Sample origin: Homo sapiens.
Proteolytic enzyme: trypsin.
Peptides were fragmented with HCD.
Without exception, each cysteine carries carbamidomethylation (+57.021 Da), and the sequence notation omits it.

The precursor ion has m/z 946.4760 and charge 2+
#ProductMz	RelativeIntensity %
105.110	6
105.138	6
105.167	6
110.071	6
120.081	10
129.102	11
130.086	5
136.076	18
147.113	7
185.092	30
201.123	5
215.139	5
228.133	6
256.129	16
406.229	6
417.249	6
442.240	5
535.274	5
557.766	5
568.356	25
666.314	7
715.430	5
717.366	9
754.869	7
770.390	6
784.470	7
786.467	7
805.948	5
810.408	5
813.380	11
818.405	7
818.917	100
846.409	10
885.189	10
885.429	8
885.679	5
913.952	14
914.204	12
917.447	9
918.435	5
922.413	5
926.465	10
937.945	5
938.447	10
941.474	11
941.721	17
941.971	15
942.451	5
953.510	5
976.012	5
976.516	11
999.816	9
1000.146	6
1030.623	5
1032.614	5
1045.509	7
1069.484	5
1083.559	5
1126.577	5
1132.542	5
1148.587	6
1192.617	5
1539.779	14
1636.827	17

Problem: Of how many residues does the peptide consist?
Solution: It has 17 residues.

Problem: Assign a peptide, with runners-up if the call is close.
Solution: (+42.01)-AAAPPSYCFVAFPPRAK 99%

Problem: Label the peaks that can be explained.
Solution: 120.081 is imm F, 129.102 is y1-H2O, 130.086 is y1-NH3, 136.076 is imm Y, 147.113 is y1, 185.092 is b2, 201.123 is y2-NH3, 228.133 is a3, 256.129 is b3, 568.356 is y5, 715.430 is y6, 770.390 is y13^2+, 786.467 is y7, 810.408 is y14-NH3^2+, 818.917 is y14^2+, 1192.617 is y10, 1539.779 is y13, 1636.827 is y14

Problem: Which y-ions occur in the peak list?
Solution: y1, y5, y6, y7, y10, y13 and y14.

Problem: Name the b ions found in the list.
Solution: b2 and b3.